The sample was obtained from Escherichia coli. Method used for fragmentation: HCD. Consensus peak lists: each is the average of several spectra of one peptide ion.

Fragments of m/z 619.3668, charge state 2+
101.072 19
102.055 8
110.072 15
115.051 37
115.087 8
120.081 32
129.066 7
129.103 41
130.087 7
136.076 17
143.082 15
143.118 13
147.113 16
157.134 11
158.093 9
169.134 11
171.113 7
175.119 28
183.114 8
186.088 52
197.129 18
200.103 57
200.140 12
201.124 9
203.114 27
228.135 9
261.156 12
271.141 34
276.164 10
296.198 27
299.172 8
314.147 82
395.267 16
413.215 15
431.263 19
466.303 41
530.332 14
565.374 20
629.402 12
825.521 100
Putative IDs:
1. (carb)-AAQVPVVVAVNK	99%
PTMs: carbamylation on the N-terminus; Molecular formula: C55H96N16O16; Calculated mass: 1236.7190 Da; Bond coverage: 9 of 11; Protein's organism: Escherichia coli; Stretches of unproven order: P5-V6, A9-V10
Peak labels:
* 101.072 = imm Q
* 115.051 = b1
* 129.103 = y1-H2O
* 130.087 = y1-NH3
* 143.118 = internal VA-CO
* 147.113 = y1
* 158.093 = a2
* 169.134 = internal VP-CO
* 171.113 = internal VA
* 186.088 = b2
* 197.129 = internal VP
* 200.103 = internal AQ
* 200.140 = internal QV-CO
* 228.135 = internal QV
* 261.156 = y2
* 296.198 = internal VPV
* 299.172 = internal AQV
* 314.147 = b3
* 395.267 = internal VPVV
* 413.215 = b4
* 431.263 = y4
* 466.303 = internal PVVVA
* 530.332 = y5
* 565.374 = internal PVVVAV
* 629.402 = y6
* 825.521 = y8